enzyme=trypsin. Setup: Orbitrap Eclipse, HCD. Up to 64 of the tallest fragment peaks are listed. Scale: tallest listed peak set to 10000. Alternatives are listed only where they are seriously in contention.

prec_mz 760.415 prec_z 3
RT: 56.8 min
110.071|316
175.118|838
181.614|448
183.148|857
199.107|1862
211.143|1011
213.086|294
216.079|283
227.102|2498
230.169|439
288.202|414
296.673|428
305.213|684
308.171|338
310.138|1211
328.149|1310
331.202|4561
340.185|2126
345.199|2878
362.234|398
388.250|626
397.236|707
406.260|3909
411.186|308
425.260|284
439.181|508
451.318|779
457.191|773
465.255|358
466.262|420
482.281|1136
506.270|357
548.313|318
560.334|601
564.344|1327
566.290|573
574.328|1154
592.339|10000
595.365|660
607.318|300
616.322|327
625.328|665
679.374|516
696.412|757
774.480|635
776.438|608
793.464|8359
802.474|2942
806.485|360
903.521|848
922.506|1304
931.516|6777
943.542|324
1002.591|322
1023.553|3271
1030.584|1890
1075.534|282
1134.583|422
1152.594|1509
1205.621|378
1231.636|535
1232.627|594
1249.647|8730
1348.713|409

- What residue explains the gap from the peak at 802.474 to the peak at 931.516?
  Taking the difference yields 129.042, in agreement with glutamate (E), residue mass 129.043.

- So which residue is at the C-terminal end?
  It is arginine (R).

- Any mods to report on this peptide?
  The answer is yes: a TMTpro tag on the N-terminus.

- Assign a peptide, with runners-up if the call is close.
  [TMTpro]-TWPLEVPETEPTLGHLR [very high]

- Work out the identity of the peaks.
  y1: 175.118
y2: 288.202
y3: 425.260
y4: 482.281
y5: 595.365
y6: 696.412
y7: 793.464
y7++: 397.236
y8: 922.506
y9: 1023.553
y10: 1152.594
y11: 1249.647
y11++: 625.328
y12: 1348.713
b1: 406.260
b2: 592.339
b4: 802.474
b5: 931.516
b6: 1030.584
y4-NH3: 465.255
y7-NH3: 776.438
y10-H2O: 1134.583
y11-H2O: 1231.636
y11-NH3: 1232.627
y11-H2O++: 616.322
b2-H2O: 574.328
a2: 564.344
a4: 774.480
a5: 903.521
a6: 1002.591
internal PL-CO: 183.148
internal PT: 199.107
internal PL: 211.143
internal PE: 227.102
internal LGH: 308.171
internal PET-H2O: 310.138
internal PET: 328.149
internal PLE: 340.185
internal PETE: 457.191
internal PTLGH: 506.270
imm(H): 110.071
intact tag: 305.213

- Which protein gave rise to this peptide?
  F-box only protein 7 (FBXO7, Q9Y3I1), residues 11 to 27.

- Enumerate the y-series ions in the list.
  y1, y2, y3, y4, y5, y6, y7, y8, y9, y10, y11 and y12.